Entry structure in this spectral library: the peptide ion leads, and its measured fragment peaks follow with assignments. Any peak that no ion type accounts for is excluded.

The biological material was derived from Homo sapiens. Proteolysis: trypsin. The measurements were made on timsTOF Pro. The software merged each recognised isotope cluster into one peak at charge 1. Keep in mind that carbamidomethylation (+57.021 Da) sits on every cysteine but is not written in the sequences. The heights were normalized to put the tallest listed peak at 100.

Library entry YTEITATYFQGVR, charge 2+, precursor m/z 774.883
  {1042.54, 100} [y(9)]
  {941.49, 92} [y(8)]
  {684.35, 54} [y(12)-H2O^2]
  {394.16, 47} [b(3)]
  {606.33, 39} [y(5)]
  {766.36, 36} [prec-NH3^2]
  {769.40, 29} [y(6)]
  {376.15, 28} [b(3)-H2O]
  {1155.61, 25} [y(10)]
  {247.10, 18} [b(2)-H2O]
  {1284.66, 17} [y(11)]
  {870.45, 17} [y(7)]
  {569.30, 16} [y(10)-H2O^2]
  {608.30, 12} [b(5)]
Estimated probability: 90%